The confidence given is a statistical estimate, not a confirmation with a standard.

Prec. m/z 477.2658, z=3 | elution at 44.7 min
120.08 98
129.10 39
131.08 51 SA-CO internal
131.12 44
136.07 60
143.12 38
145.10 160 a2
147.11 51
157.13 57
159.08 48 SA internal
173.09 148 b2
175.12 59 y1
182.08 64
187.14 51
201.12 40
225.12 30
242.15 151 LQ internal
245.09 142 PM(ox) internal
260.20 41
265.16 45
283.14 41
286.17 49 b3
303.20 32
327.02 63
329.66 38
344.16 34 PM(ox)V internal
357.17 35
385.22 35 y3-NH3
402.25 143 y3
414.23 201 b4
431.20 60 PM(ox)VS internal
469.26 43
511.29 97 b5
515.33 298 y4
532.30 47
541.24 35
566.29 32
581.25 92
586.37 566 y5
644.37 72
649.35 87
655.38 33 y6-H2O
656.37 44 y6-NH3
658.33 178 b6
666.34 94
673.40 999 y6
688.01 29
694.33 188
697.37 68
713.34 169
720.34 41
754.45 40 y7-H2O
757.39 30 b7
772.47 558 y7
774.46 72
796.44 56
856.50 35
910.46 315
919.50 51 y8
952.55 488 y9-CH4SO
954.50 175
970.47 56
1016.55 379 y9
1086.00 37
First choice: TALQPM(ox)VSALNIR
How sure: 0.99
PTMs: oxidation on M6
Precursor error: -0.2 ppm
Explained intensity: 66%
Bonds covered: 10 of 12
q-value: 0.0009
Protein's organism: Homo sapiens
Measured neutral mass: 1428.776 Da
Residues the ladder does not order: T1-A2, N11-I12

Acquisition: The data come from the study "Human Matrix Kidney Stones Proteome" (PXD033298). Derived from Homo sapiens. Recorded for this sample: material: kidney matrix stone; clinical group: nephrolithiasis; extract: guanidine HCl/EDTA protein extract, tryptic digest. The peptides come from proteins digested with trypsin. Measurements were performed with Orbitrap Fusion as the instrument.